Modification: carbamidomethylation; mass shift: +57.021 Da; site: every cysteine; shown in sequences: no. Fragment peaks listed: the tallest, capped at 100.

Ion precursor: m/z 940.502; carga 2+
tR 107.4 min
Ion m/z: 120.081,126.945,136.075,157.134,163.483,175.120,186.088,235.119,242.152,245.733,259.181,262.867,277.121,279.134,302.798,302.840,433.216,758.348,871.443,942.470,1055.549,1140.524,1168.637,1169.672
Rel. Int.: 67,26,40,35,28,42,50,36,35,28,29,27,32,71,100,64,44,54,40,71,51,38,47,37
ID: ALGQAGDVLLAISTHGNSR
Confidence: strong, 90%
PTMs: none | Elemental formula: C79H134N26O27 | Calculated mass: 1878.9912 Da | Matched intensity: 38% | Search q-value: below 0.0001 | Protein: DnaA initiator-associating protein (diaA, B4EXP0) | Protein's organism: Proteus mirabilis | Order not shown by the fragments: A1-G3, Q4-V8, S13-H15, G16-S18
Marked peaks: 157.134 a2, 175.120 y1, 242.152 b3, 433.216 y4, 758.348 y7, 871.443 y8, 942.470 y9, 1055.549 y10, 1168.637 y11

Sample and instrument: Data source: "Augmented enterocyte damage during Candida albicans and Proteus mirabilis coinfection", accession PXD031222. Species listed for the study: Candida albicans and Proteus mirabilis HI4320. Recorded for this sample: strain: HI4320; medium: KBM cell culture medium; treatment: none (unconditioned medium); time: 5 h. enzyme=trypsin. Recorded on Q Exactive HF.